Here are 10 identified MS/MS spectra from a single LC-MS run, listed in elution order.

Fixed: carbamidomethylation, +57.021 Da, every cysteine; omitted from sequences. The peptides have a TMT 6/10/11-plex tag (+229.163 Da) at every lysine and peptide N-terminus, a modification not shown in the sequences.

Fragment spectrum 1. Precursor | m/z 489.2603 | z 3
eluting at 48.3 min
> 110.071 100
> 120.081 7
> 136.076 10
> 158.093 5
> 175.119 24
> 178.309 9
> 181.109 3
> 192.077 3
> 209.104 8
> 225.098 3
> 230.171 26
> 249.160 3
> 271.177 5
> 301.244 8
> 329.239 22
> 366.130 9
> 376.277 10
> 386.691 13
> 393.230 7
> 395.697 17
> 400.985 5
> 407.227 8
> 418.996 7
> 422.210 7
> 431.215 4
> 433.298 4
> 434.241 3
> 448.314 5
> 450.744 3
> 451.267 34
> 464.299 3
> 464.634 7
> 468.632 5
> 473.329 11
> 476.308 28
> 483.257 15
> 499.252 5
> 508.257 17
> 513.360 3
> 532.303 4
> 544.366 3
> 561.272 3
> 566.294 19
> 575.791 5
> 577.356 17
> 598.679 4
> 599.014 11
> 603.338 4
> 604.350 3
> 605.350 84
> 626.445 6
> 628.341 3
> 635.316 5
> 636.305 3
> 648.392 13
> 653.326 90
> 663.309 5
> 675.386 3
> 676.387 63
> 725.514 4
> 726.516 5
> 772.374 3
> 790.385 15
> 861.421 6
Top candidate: VFEAHSDYIR
How sure: 99%
Precursor error: +1.8 ppm
Assigned peaks: immonium H 110.071 | y5 653.326 | b3 605.350 | b4 676.387 | y3 451.267 | b2 476.308 | intact tag 230.171 | y1 175.119 | b1 329.239 | y4 566.294 | a3 577.356 | b7++ 508.257 | y6++ 395.697 | precursor-H2O+++ 483.257 | y6 790.385 | y6-H2O++ 386.691 | a4 648.392 | immonium Y 136.076 | internal-SDY 366.130 | b5++ 407.227 | a1 301.244 | internal-AH 209.104 | immonium F 120.081 | y7-H2O++ 422.210 | y7 861.421 | y1-NH3 158.093 | y5-H2O 635.316 | y2-NH3 271.177 | b7-H2O++ 499.252 | a2 448.314 | y7++ 431.215 | y5-NH3 636.305 | internal-HS 225.098 | y6-H2O 772.374 | y3-NH3 434.241 | internal-AH-CO 181.109 | b6++ 450.744

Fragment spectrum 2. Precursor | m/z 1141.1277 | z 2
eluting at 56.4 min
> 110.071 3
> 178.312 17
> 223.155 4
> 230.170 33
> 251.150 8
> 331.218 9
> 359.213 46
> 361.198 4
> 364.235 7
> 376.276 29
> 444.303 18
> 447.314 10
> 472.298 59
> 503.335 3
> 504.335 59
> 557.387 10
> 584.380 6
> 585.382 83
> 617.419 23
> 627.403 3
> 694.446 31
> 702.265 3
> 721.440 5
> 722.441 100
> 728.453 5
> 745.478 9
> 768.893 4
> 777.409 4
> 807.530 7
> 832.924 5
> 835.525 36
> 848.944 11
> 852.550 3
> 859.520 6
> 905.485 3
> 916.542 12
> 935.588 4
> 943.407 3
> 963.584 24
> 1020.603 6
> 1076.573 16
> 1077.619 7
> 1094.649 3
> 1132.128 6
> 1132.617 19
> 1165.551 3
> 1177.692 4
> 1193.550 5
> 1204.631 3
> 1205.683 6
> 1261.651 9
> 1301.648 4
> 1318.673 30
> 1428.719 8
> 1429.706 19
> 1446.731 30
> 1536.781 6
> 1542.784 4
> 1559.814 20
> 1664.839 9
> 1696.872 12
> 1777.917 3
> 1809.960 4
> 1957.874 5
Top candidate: EILHIQGGQCGNQIGAK
How sure: 99%
Precursor error: -0.3 ppm
Assigned peaks: b4 722.441 | b3 585.382 | y3 504.335 | b2 472.298 | b1 359.213 | b5 835.525 | intact tag 230.170 | a4 694.446 | y11 1318.673 | y12 1446.731 | y1 376.276 | b6 963.584 | y4 617.419 | y13 1559.814 | y12-NH3 1429.706 | precursor-NH3++ 1132.617 | a2 444.303 | y8 1076.573 | y7 916.542 | y14 1696.872 | y14++ 848.944 | y2 447.314 | a3 557.387 | y10 1261.651 | y5 745.478 | a1 331.218 | b13 1664.839 | internal-LH 251.150 | b8 1077.619 | internal-ILH 364.235 | a5 807.530 | b7 1020.603 | b9 1205.683 | precursor-H2O++ 1132.128 | y6 859.520 | b12 1536.781 | y5-NH3 728.453 | b13++ 832.924 | b12++ 768.893 | a6 935.588 | y15 1809.960 | y11-NH3 1301.648 | internal-LH-CO 223.155 | a9 1177.692 | y13-NH3 1542.784 | y15++ 905.485 | immonium H 110.071 | b14 1777.917 | y9 1204.631

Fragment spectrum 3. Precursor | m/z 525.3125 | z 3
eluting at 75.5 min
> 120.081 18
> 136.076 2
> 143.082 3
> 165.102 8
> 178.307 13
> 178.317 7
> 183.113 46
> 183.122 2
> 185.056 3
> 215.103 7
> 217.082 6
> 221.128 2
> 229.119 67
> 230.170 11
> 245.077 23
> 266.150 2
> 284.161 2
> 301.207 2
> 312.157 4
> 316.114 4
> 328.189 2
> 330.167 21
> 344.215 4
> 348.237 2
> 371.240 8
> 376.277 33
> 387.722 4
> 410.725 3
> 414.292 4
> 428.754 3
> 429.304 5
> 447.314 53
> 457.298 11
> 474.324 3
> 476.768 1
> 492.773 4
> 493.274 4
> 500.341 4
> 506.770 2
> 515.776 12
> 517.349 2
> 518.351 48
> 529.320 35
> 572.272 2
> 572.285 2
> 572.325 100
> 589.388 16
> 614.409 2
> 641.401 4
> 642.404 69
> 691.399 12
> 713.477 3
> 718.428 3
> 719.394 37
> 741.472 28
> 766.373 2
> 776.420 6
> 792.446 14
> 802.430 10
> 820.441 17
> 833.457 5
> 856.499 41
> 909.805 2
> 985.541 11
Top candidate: AIDLVDEAAAK
How sure: 99%
Precursor error: +1.8 ppm
Assigned peaks: b4 642.404 | y2 447.314 | y3 518.351 | b6 856.499 | b3 529.320 | y1 376.277 | b5 741.472 | y4 589.388 | b7 985.541 | intact tag 230.170 | y6 833.457 | y2-H2O 429.304 | internal-DEA 316.114 | b2 414.292 | y3-H2O 500.341 | y5 718.428 | a5 713.477 | b1 301.207 | a4 614.409 | internal-DLV 328.189

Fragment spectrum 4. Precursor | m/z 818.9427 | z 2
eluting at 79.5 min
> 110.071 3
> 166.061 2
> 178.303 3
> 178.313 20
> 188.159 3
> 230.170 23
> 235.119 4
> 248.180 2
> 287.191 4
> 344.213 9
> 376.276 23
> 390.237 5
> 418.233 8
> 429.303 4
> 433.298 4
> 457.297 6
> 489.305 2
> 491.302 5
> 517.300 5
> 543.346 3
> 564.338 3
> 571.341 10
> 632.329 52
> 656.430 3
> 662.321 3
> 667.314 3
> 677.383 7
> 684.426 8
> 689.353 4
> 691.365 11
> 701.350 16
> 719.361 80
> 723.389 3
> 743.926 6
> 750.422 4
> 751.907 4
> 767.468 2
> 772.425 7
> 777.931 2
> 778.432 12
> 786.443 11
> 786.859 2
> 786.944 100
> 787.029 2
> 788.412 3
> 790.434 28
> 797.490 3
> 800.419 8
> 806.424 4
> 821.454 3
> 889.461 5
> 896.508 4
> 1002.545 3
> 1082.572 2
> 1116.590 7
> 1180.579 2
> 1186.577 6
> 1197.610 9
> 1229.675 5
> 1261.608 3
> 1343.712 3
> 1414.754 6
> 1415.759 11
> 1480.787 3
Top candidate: NLNLM[Oxidation]EWDK
How sure: 90%
Precursor error: +0.7 ppm
Assigned peaks: precursor-CH4SO++ 786.944 | y1 376.276 | intact tag 230.170 | b3 571.341 | b8-CH4SO 1197.610 | b1 344.213 | b4 684.426 | y3 677.383 | y7-CH4SO 1116.590 | b2 457.297 | y5-CH4SO 889.461 | y2 491.302 | y8-CH4SO 1229.675 | b6-CH4SO 896.508 | y4 806.424 | a2 429.303 | a4 656.430 | a3 543.346 | y4-H2O 788.412 | y6-CH4SO 1002.545 | b8 1261.608 | y7 1180.579

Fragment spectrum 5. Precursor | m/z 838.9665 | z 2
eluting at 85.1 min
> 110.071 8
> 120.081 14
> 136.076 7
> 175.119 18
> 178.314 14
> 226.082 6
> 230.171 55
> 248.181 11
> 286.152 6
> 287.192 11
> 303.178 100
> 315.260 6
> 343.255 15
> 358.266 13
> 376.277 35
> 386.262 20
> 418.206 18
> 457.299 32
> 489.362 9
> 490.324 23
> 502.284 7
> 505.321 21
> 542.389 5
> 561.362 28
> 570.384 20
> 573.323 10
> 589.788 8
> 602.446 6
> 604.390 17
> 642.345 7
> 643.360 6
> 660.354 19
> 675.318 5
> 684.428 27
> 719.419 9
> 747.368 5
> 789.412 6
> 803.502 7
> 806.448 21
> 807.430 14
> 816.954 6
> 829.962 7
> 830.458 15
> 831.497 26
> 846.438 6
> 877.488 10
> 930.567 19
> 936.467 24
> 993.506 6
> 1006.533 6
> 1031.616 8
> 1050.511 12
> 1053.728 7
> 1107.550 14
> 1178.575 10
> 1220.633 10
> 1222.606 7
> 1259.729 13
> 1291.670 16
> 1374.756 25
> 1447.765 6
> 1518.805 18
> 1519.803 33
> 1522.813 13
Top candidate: GVAINFVTLDDQR
How sure: 99%
Precursor error: +5.3 ppm
Assigned peaks: y2 303.178 | intact tag 230.171 | b3 457.299 | b5 684.428 | b6 831.497 | b11 1374.756 | b2 386.262 | b4 570.384 | b7 930.567 | y1 175.119 | y3 418.206 | y11 1291.670 | precursor-NH3++ 830.458 | y9 1107.550 | immonium F 120.081 | b10 1259.729 | a2 358.266 | b1 287.192 | y10 1220.633 | b8 1031.616 | a6 803.502 | precursor-H2O++ 829.962 | y2-NH3 286.152 | y8 993.506 | y7 846.438 | y6 747.368 | a4 542.389

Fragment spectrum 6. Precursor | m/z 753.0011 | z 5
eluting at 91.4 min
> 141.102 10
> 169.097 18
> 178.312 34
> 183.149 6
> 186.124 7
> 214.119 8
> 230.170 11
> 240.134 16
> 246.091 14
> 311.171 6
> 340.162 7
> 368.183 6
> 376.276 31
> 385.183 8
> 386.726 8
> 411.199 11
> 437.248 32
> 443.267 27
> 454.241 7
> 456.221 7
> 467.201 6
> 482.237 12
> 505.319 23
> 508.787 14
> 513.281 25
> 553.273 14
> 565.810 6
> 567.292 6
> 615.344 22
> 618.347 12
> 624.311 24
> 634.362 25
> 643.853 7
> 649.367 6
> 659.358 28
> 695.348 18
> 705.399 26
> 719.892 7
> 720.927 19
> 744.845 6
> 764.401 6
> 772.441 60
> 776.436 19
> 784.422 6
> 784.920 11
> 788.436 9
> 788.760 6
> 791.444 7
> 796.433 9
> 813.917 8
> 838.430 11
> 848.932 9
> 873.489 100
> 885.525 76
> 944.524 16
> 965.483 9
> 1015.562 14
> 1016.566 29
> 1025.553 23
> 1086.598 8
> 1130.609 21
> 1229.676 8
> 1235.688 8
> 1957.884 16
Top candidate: NVTDLIMNVGAGGGGGAPVAAAAPAAGGGAAAAPAAEEK
How sure: 90%
Precursor error: +1.9 ppm
Assigned peaks: y6 873.489 | b6 885.525 | b5 772.441 | y6++ 437.248 | y1 376.276 | b7 1016.566 | b4 659.358 | y4 705.399 | y3 634.362 | y2 505.319 | b8 1130.609 | y5 776.436 | internal-AP 169.097 | y7 944.524 | internal-AAP 240.134 | y8 1015.562 | internal-MN 246.091 | intact tag 230.170 | y16++ 13C 784.920 | internal-PAAGGG 411.199 | internal-AP-CO 141.102 | b9 1229.676 | internal-NV 214.119 | y9 1086.598 | internal-NV-CO 186.124 | internal-AAAP 311.171 | y16++ 784.422

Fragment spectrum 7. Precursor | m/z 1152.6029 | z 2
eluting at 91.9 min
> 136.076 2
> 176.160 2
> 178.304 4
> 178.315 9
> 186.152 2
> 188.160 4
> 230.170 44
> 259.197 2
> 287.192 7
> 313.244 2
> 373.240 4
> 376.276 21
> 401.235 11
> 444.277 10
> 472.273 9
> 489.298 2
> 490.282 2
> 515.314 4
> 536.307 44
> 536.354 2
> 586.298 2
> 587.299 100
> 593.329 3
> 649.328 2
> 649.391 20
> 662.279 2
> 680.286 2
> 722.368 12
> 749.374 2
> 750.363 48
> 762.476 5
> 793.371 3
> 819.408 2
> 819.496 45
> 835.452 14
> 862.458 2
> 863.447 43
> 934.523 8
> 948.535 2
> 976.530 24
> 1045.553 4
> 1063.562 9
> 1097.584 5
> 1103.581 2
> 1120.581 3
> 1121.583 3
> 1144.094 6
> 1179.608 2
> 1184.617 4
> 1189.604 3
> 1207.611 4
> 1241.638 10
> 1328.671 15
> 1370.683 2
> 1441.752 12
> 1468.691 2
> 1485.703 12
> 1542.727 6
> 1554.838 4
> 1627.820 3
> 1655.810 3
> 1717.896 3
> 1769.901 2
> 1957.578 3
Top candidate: GNADYILSGSYDGLICK
How sure: 99%
Precursor error: +1.7 ppm
Assigned peaks: b4 587.299 | b5 750.363 | y5 819.496 | y2 536.307 | intact tag 230.170 | b6 863.447 | b7 976.530 | y1 376.276 | y3 649.391 | y10 1328.671 | a6 835.452 | b12 1485.703 | a5 722.368 | y11 1441.752 | b2 401.235 | y9 1241.638 | a3 444.277 | b3 472.273 | b8 1063.562 | y6 934.523 | b1 287.192 | precursor-NH3++ 1144.094 | b13 1542.727 | y4 762.476 | y7 1097.584 | a2 373.240 | y8 1184.617 | b8-H2O 1045.553 | b10 1207.611 | y12 1554.838 | y13 1717.896 | b9 13C 1121.583 | b14 1655.810 | b9 1120.581 | b10-H2O 1189.604 | a14 1627.820 | a7 948.535 | immonium Y 136.076 | a1 259.197 | b12-NH3 1468.691 | b11 1370.683

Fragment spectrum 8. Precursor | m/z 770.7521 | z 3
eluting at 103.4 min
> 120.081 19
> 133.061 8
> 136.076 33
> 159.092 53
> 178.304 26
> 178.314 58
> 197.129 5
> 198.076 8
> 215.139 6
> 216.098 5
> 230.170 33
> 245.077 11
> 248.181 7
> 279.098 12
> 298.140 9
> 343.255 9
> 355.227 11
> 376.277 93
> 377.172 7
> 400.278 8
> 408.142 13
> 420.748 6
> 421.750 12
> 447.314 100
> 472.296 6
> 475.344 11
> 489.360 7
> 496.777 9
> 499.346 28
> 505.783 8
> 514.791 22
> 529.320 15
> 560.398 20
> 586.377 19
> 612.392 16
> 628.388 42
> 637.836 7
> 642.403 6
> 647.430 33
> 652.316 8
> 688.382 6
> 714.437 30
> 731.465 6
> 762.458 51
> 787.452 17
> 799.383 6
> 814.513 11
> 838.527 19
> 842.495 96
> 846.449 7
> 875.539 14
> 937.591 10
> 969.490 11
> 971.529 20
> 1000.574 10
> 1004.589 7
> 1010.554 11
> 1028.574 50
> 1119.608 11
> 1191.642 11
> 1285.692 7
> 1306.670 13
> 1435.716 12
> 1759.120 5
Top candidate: IGVSQQWYDELDSLAK
How sure: 99%
Precursor error: +1.5 ppm
Assigned peaks: y2 447.314 | b6 842.495 | y1 376.277 | immonium W 159.092 | y5 762.458 | b7 1028.574 | y4 647.430 | immonium Y 136.076 | intact tag 230.170 | b5 714.437 | b3 499.346 | y3 560.398 | b4 586.377 | y6 875.539 | b9 1306.670 | internal-YDE 408.142 | internal-YD 279.098 | b10 1435.716 | b8 1191.642 | y8 1119.608 | internal-DE 245.077 | b7-H2O 1010.554 | a7 1000.574 | b1 343.255 | b2 400.278 | y7 1004.589 | internal-SQ 216.098

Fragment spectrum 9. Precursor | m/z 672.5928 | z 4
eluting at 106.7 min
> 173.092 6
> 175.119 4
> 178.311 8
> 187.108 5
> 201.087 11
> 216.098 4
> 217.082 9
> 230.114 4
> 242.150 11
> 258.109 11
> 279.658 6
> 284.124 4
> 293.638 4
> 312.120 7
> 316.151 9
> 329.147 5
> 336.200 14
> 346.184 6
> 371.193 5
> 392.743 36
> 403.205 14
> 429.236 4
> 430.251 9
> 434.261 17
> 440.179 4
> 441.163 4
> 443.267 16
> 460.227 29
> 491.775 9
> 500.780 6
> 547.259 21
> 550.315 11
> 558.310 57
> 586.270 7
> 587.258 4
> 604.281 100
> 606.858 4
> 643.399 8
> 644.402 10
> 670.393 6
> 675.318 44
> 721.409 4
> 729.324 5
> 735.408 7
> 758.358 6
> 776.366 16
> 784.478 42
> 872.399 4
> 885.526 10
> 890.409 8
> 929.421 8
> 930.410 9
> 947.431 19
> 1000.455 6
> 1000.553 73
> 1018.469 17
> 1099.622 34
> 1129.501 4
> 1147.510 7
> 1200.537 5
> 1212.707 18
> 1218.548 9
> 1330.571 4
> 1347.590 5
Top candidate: AEQLITDVLQEAEAGNTAGSGGGGGR
How sure: 99%
Precursor error: +2.2 ppm
Assigned peaks: y8 604.281 | b7 1000.553 | b3 558.310 | y9 675.318 | b5 784.478 | b8 1099.622 | y6 460.227 | y7 547.259 | y12 947.431 | b9 1212.707 | y13 1018.469 | y10 776.366 | y5 403.205 | internal-EA 201.087 | internal-QL 242.150 | internal-EQ 258.109 | b6 885.526 | y12-NH3 930.410 | internal-TDV 316.151 | y15 1218.548 | internal-TD 217.082 | b2 430.251 | y12-H2O 929.421 | y11 890.409 | y14 1147.510 | y8-H2O 586.270 | y4 346.184 | y10-H2O 758.358 | internal-TA 173.092 | y13-H2O 1000.455 | y16 1347.590 | internal-EQL 371.193 | internal-QEA 329.147 | y15-H2O 1200.537 | y17-H2O++ 729.324 | y8-H2O++ 293.638 | y1 175.119 | y11-H2O 872.399 | internal-TAG 230.114 | y8-NH3 587.258 | internal-NT 216.098 | internal-ITDV 429.236 | y14-H2O 1129.501 | y16-NH3 1330.571

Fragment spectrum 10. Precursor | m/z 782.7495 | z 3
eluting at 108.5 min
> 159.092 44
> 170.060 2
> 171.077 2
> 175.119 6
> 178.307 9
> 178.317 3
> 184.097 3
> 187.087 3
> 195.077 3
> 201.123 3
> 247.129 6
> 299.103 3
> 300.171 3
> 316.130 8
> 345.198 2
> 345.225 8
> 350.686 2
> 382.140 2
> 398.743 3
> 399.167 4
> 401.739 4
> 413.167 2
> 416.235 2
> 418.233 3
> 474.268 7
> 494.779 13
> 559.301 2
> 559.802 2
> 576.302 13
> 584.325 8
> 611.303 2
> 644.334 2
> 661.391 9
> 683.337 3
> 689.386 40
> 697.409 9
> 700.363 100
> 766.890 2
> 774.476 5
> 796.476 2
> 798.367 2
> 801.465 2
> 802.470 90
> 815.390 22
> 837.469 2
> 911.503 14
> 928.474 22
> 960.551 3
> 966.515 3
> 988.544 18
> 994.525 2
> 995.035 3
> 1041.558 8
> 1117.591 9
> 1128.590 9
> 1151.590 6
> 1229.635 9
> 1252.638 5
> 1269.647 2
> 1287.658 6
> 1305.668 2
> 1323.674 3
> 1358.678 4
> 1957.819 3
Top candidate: GMTGLLWETSLLDPEEGIR
How sure: 99%
Precursor error: +5.4 ppm
Assigned peaks: y6 700.363 | b6 802.470 | immonium W 159.092 | b5 689.386 | y8 928.474 | y7 815.390 | b7 988.544 | b4 576.302 | b8 1117.591 | a5 661.391 | y10 1128.590 | y11 1229.635 | internal-WE 316.130 | y3 345.225 | y9 1041.558 | y4 474.268 | b10-H2O 1287.658 | y1 175.119 | a6 774.476 | y12 1358.678 | a7 960.551 | y6-NH3 683.337 | internal-LW 300.171 | internal-SL 201.123 | b2 418.233 | b10 1305.668 | y6++ 350.686 | y7-NH3 798.367 | internal-PEEG 413.167

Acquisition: Sample source (organism): Arabidopsis thaliana. Seedlings lysed in urea/SDS buffer, FASP digestion, TMT6 labelling, offline pre-fractionation on Ultimate 3000, nano-LC-MS/MS on Orbitrap Fusion Lumos with EASY-nLC; Proteome Discoverer 2.1 and Scaffold Q+. Experimental condition: strain: Col-4; material: seedlings; genotype: wild type; medium: half-strength Murashige and Skoog, 1% sucrose, agar; fraction: 5. Proteins were cut into peptides with trypsin. Mass spectrometer Orbitrap Fusion Lumos, fragmentation HCD.